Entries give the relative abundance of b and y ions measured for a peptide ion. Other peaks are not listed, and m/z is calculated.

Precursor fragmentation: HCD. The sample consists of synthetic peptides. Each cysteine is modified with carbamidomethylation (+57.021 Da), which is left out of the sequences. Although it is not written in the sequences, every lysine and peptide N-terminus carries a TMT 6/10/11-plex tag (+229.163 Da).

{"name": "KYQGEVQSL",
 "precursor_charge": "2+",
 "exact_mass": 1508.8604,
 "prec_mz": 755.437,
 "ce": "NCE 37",
 "ions": {"132.102": [6, "y1"], "219.134": [6, "y2"], "347.193": [2, "y3"], "468.289": [12, "b4^2+"], "532.811": [100, "b5^2+"], "582.345": [29, "b6^2+"], "587.428": [10, "b1"], "646.374": [36, "b7^2+"], "689.890": [6, "b8^2+"], "750.491": [4, "b2"], "878.550": [3, "b3"], "935.571": [3, "b4"], "1064.614": [19, "b5"], "1163.682": [6, "b6"], "1291.741": [1, "b7"]}}

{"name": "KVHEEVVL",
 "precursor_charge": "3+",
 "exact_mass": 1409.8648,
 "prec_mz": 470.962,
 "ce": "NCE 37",
 "ions": {"132.102": [7, "y1"], "231.170": [4, "y2"], "294.218": [2, "b1^2+"], "343.752": [7, "b2^2+"], "412.281": [34, "b3^2+"], "476.803": [38, "b4^2+"], "541.324": [100, "b5^2+"], "587.428": [2, "b1"], "590.858": [14, "b6^2+"], "686.497": [1, "b2"]}}

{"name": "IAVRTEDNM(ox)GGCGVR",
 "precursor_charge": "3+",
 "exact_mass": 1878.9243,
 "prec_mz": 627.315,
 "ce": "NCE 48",
 "ions": {"175.119": [100, "y1"], "274.187": [8, "y2"], "331.209": [24, "y3"], "335.234": [16, "b4^2+"], "343.254": [52, "b1"], "385.758": [3, "b5^2+"], "414.291": [90, "b2"], "450.279": [18, "b6^2+"], "491.239": [8, "y4"], "507.793": [87, "b7^2+"], "513.360": [45, "b3"], "548.261": [17, "y5"], "564.814": [27, "b8^2+"], "605.282": [46, "y6"], "1014.578": [2, "b7"], "1128.621": [1, "b8"]}}

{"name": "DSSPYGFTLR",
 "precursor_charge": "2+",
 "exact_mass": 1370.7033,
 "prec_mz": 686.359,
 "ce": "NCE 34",
 "ions": {"175.119": [100, "y1"], "288.203": [12, "y2"], "345.197": [67, "b1"], "389.251": [7, "y3"], "427.232": [1, "y7^2+"], "432.229": [27, "b2"], "519.261": [46, "b3"], "536.319": [3, "y4"], "593.341": [8, "y5"], "616.314": [2, "b4"], "756.404": [3, "y6"], "779.377": [19, "b5"], "836.399": [35, "b6"], "853.457": [23, "y7"], "940.489": [11, "y8"], "983.467": [19, "b7"], "1027.521": [36, "y9"], "1084.515": [14, "b8"], "1197.599": [6, "b9"]}}

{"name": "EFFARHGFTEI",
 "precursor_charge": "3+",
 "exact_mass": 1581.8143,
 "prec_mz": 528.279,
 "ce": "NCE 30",
 "ions": {"132.102": [27, "y1"], "261.145": [3, "y2"], "359.213": [3, "b1"], "362.192": [2, "y3"], "440.748": [7, "b5^2+"], "506.281": [6, "b2"], "509.277": [9, "b6^2+"], "537.788": [27, "b7^2+"], "611.322": [50, "b8^2+"], "653.350": [38, "b3"], "661.846": [44, "b9^2+"], "724.387": [1, "b4"], "726.367": [100, "b10^2+"], "880.488": [2, "b5"], "930.479": [1, "y8"]}}

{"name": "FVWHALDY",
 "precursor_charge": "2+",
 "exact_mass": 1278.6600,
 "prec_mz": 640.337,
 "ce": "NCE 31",
 "ions": {"182.081": [5, "y1"], "297.108": [9, "y2"], "377.239": [3, "b1"], "400.226": [100, "b4^2+"], "410.192": [2, "y3"], "435.745": [76, "b5^2+"], "476.307": [16, "b2"], "492.287": [12, "b6^2+"], "549.800": [61, "b7^2+"], "618.288": [4, "y5"], "662.386": [35, "b3"], "799.445": [17, "b4"], "870.482": [7, "b5"]}}

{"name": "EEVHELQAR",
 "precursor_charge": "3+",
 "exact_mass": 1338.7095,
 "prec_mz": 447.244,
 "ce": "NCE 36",
 "ions": {"175.119": [21, "y1"], "246.156": [9, "y2"], "359.213": [20, "b1"], "362.695": [15, "b4^2+"], "374.215": [13, "y3"], "377.204": [11, "y6^2+"], "427.216": [8, "b5^2+"], "487.299": [44, "y4"], "488.255": [100, "b2"], "587.324": [69, "b3"], "616.341": [61, "y5"], "724.383": [4, "b4"], "753.400": [12, "y6"]}}

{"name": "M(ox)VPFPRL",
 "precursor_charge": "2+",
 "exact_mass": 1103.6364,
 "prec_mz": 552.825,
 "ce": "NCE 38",
 "ions": {"132.102": [6, "y1"], "288.203": [3, "y2"], "315.192": [5, "y5^2+"], "377.206": [45, "b1"], "385.256": [31, "y3"], "476.274": [62, "b2"], "487.278": [20, "b6^2+"], "532.324": [6, "y4"], "573.327": [5, "b3"], "629.377": [100, "y5"], "720.395": [36, "b4"], "728.445": [41, "y6"]}}

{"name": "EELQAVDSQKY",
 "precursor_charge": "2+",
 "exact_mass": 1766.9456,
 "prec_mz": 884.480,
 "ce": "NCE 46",
 "ions": {"359.213": [54, "b1"], "488.255": [100, "b2"], "539.339": [15, "y2"], "601.339": [41, "b3"], "667.398": [4, "y3"], "729.398": [50, "b4"], "754.430": [13, "y4"], "800.435": [19, "b5"], "869.457": [4, "y5"], "899.504": [4, "b6"], "968.525": [2, "y6"], "1014.531": [10, "b7"], "1039.562": [1, "y7"], "1101.562": [2, "b8"]}}

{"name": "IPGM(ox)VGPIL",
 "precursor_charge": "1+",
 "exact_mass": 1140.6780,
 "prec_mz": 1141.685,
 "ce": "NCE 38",
 "ions": {"245.186": [3, "y2"], "342.239": [14, "y3"], "343.254": [100, "b1"], "399.260": [10, "y4"], "440.307": [4, "b2"], "497.328": [15, "b3"], "498.329": [3, "y5"], "644.364": [10, "b4"], "743.432": [2, "b5"], "799.438": [2, "y8"], "800.454": [2, "b6"]}}

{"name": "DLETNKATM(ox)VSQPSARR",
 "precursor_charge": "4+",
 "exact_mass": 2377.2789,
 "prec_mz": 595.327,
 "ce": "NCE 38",
 "ions": {"175.119": [73, "y1"], "201.632": [3, "y3^2+"], "293.675": [63, "y5^2+"], "345.197": [29, "b1"], "401.220": [17, "y7^2+"], "402.257": [3, "y3"], "450.754": [10, "y8^2+"], "458.281": [17, "b2"], "489.289": [11, "y4"], "526.298": [9, "y12^3+"], "564.312": [7, "y13^3+"], "580.340": [90, "b6^2+"], "586.342": [100, "y5"], "587.324": [61, "b3"], "597.995": [4, "y14^3+"], "610.314": [4, "y11^2+"], "615.858": [67, "b7^2+"], "666.382": [77, "b8^2+"], "678.704": [7, "y16^3+"], "688.371": [17, "b4"], "714.401": [57, "y6"], "735.396": [19, "b16^3+"], "739.900": [34, "b9^2+"], "789.434": [11, "b10^2+"], "801.433": [37, "y7"], "802.414": [16, "b5"], "832.950": [11, "b11^2+"], "896.979": [6, "b12^2+"]}}